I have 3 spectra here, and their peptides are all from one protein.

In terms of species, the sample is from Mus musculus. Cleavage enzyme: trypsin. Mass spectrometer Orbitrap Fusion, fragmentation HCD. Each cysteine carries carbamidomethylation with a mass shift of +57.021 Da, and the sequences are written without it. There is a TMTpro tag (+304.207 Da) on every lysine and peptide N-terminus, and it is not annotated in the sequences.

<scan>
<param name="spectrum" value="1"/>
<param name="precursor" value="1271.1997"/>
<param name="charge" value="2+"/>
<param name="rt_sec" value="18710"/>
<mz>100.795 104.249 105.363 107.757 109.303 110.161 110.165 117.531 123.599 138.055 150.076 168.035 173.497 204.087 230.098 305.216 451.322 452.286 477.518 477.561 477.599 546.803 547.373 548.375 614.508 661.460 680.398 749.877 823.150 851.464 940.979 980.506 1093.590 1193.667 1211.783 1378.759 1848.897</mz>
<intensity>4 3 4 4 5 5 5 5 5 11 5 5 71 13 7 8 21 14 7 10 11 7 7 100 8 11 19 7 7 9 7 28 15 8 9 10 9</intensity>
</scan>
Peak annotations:
  451.32 y1 +K
  548.38 y2 +P
  661.46 y3 +L
  452.29 b1 +F
  680.40 b3 +LD
  851.46 b5 +GN
  980.51 b6 +E
  1093.59 b7 +L
  1378.76 b10 +TLA
  305.22 whole tag
First choice: FLDGNELTLADCNLLPK (very high, 99%)

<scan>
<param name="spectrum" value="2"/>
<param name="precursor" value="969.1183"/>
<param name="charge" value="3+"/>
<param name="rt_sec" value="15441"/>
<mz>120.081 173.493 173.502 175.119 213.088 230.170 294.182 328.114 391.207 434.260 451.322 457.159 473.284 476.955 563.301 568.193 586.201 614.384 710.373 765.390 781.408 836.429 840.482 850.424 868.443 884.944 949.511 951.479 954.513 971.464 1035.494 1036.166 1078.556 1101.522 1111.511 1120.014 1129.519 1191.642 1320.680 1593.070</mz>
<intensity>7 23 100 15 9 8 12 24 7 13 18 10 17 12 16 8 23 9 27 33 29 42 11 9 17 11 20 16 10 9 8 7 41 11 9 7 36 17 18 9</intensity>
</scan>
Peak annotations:
  175.12 y1 +R
  473.28 y4 +QVA
  765.39 y6 +YE
  836.43 y7 +A
  949.51 y8 +L
  1078.56 y9 +E
  1191.64 y10 +I
  1320.68 y11 +E
  434.26 b1 +E
  563.30 b2 +E
  710.37 b3 +F
  781.41 b4 +A
  868.44 b5 +S
  1129.52 b7 +TC
  850.42 b5-H2O
  951.48 b6-H2O
  1111.51 b7-H2O
  1101.52 a7
  213.09 int. PD
  328.11 int. PDD
  457.16 int. PDDE
  586.20 int. PDDEE
  120.08 imm. F
First choice: EEFASTCPDDEEIELAYEQVAR (very high, 99%)

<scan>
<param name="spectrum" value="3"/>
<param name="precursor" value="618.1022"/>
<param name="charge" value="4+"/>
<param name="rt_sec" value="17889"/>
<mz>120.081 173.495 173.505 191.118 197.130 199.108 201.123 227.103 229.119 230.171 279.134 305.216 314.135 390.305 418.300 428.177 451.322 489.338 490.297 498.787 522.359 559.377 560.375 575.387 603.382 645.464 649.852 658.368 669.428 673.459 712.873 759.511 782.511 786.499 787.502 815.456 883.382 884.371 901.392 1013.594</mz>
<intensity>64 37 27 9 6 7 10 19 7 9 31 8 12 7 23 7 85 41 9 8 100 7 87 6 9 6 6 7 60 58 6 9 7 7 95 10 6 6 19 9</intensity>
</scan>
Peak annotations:
  451.32 y1 +K
  522.36 y2 +A
  669.43 y3 +F
  782.51 y4 +I
  418.30 b1 +L
  489.34 b2 +A
  560.38 b3 +A
  673.46 b4 +L
  787.50 b5 +N
  1013.59 b7 +PE
  390.31 a1
  645.46 a4
  759.51 a5
  199.11 int. PE-CO
  201.12 int. LD-CO
  227.10 int. PE
  229.12 int. LD
  314.14 int. PES
  428.18 int. NPES
  120.08 imm. F
  305.22 whole tag
First choice: LAALNPESNTSGLDIFAK (very high, 99%)

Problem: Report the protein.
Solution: Chloride intracellular channel protein 1 (Clic1, Q9Z1Q5).

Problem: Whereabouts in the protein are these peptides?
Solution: LAALNPESNTSGLDIFAK (96-113), FLDGNELTLADCNLLPK (167-183), EEFASTCPDDEEIELAYEQVAR (217-238).

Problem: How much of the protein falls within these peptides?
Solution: 24% coverage, from 57 of 241 residues.